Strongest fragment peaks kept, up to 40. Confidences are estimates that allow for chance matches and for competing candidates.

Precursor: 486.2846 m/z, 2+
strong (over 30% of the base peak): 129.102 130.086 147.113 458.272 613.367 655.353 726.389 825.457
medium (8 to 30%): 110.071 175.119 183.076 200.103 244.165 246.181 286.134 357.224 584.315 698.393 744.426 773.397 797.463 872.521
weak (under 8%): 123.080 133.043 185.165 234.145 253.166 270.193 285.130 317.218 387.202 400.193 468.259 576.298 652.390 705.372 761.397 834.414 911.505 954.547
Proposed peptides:
#1 RQDALAAVK [confident, 99%]
Error: -1.4 ppm | Backbone bonds with an ion: 5 of 8 | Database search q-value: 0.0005 | Observed mass: 970.555 Da | Order not fixed by the main ion series: R1-D3, A4-L5
Peak assignments: y1 +K = 147.11, y2 +V = 246.18, y3 +A = 317.22, b3 +RQD = 400.19, b5 +AL = 584.32, b6 +A = 655.35, b7 +A = 726.39, b8 +V = 825.46, y1-H2O = 129.10, y1-NH3 = 130.09, a7 = 698.39, a8 = 797.46

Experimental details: This sample is of Nicotiana benthamiana origin. Sample conditions: material: leaf nuclear fractions and isolated Cajal bodies; extract: fluorescence-activated sorted nuclei and particles, crosslink reversed; method: label-free, Orbitrap Exploris 480, top20 HCD; pooled peak list. The peptides come from proteins digested with trypsin. The software merged each recognised isotope cluster into one peak at charge 1.